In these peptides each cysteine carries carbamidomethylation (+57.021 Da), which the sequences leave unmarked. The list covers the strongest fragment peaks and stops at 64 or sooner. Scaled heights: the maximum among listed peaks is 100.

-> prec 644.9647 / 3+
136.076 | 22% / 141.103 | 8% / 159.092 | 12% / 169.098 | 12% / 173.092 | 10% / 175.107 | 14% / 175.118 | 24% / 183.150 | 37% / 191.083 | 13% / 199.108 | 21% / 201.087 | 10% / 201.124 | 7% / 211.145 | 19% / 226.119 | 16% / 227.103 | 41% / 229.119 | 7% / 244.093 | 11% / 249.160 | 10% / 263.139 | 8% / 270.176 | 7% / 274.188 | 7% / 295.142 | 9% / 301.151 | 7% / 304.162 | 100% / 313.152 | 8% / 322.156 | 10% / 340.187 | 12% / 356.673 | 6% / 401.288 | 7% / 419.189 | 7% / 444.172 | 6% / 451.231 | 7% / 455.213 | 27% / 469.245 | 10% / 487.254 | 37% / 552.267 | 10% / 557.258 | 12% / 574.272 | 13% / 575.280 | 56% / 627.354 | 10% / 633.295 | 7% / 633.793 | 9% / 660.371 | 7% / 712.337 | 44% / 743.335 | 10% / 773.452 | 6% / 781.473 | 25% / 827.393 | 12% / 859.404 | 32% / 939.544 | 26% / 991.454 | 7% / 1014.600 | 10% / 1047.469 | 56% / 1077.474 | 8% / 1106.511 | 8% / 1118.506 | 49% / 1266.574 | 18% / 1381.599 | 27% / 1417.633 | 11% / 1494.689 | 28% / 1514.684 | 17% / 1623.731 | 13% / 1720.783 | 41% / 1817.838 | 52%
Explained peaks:
175.107  y2
487.254  y6
201.087  b2
444.172  b4
557.258  b5
743.335  b6
469.245  y6-H2O
173.092  a2
301.151  a3
159.092  W immonium
Suggested sequence: AEQDLWTEATDSVPAGSGV
Estimated confidence: 90%
Modified residues: none; Error: -1.3 ppm; Explained intensity: 11%; Bond coverage: 6 of 18; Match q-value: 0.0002; Protein match: Secreted protein (SRIMR7_19765, A0ABY3Z354); Species: Streptomyces rimosus; Precursor neutral mass: 1931.872 Da; Stretches of unproven order: A1-E2, Q3-D4, T7-V13, P14-S17, G18-V19

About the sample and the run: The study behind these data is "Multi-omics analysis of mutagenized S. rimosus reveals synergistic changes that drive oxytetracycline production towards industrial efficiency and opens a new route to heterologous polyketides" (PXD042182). The sample was taken from Streptomyces rimosus subsp. rimosus. Recorded for this sample: material: cells. Protease: trypsin. The mass spectrometer used for acquisition was Q Exactive HF. The software merged each recognised isotope cluster into one peak at charge 1.